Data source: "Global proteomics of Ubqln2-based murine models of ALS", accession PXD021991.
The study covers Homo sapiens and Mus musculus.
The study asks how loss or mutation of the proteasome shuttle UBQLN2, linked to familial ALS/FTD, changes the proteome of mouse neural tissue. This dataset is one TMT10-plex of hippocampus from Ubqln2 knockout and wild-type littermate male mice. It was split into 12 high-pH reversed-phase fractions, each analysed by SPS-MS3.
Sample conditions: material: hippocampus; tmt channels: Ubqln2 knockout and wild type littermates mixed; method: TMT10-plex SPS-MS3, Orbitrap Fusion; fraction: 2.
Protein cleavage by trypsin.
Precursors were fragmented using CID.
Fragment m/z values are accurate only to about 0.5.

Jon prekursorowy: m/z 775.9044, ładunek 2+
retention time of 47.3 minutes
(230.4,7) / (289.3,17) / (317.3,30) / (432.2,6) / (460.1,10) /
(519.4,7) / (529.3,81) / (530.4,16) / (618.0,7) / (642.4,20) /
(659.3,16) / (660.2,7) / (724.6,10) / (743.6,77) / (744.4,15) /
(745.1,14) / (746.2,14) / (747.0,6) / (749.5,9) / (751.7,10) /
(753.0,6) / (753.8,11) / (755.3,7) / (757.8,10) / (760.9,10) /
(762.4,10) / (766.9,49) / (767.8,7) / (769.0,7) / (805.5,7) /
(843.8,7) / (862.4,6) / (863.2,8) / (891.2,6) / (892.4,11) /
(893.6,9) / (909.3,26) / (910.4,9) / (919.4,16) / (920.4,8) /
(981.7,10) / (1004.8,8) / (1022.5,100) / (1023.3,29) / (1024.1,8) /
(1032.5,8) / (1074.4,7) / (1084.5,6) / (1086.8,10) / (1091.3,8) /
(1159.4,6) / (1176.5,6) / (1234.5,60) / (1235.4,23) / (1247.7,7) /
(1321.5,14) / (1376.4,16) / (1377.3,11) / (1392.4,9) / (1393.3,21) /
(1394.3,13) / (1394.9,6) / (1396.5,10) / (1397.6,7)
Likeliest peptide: [TMT6plex]-SPDIYGGLSGAER
Estimated confidence: very strong
Modifications: a TMT 6/10/11-plex tag on the N-terminus
Molecular formula: C64[13C]4H108N17[15N]O23
Share of listed intensity explained: 58%
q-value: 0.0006
Organism: Mus musculus
Measured neutral mass: 1549.794 Da
Order not shown by the fragments: P2-D3
Fragment matches: y4+ at 432.2, y5+ at 519.4, y8+ at 746.2, y9+ at 909.3, y10+ at 1022.5, y12+ at 1234.5, y12++ at 618.0, b1+ at 317.3, b3+ at 529.3, b4+ at 642.4, b5+ at 805.5, b6+ at 862.4, b7+ at 919.4, b8+ at 1032.5, b10+ at 1176.5, b11+ at 1247.7, b12+ at 1376.4, y9-NH3+ at 892.4, a1+ at 289.3, prec-H2O++ at 766.9, b3+ isotope at 530.4, y9+ isotope at 910.4, b7+ isotope at 920.4, y10+ isotope at 1023.3, y12+ isotope at 1235.4, b12+ isotope at 1377.3